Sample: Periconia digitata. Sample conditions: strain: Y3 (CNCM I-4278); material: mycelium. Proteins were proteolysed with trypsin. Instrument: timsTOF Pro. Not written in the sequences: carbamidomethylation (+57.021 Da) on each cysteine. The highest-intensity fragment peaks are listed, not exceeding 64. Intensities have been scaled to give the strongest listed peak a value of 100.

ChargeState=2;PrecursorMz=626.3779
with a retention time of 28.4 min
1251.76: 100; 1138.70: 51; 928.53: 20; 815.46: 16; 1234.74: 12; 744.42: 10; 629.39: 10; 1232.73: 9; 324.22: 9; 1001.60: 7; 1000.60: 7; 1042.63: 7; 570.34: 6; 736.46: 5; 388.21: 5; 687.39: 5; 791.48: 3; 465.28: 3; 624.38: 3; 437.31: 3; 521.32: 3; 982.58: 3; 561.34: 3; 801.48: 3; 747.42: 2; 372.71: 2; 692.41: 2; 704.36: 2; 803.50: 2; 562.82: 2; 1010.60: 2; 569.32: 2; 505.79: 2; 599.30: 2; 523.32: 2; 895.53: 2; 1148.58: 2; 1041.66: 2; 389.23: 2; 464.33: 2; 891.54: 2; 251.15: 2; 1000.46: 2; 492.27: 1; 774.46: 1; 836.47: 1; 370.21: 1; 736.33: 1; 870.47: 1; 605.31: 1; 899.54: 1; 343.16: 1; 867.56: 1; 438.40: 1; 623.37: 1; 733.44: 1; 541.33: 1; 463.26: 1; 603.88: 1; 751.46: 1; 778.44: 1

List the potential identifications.
IPLLADLKPSGK
Confidence: 0.99
Alternatives: none found

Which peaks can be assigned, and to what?
388.21 [y4] | 629.39 [y6] | 744.42 [y7] | 372.71 [y7++] | 815.46 [y8] | 928.53 [y9] | 521.32 [y10++] | 324.22 [b3] | 437.31 [b4] | 623.37 [b6] | 736.46 [b7] | 370.21 [y4-H2O] | 561.34 [y11-NH3++] | 1251.76 [prec]

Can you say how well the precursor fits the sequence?
A theoretical m/z of 626.3872 puts the error at -14.8 ppm.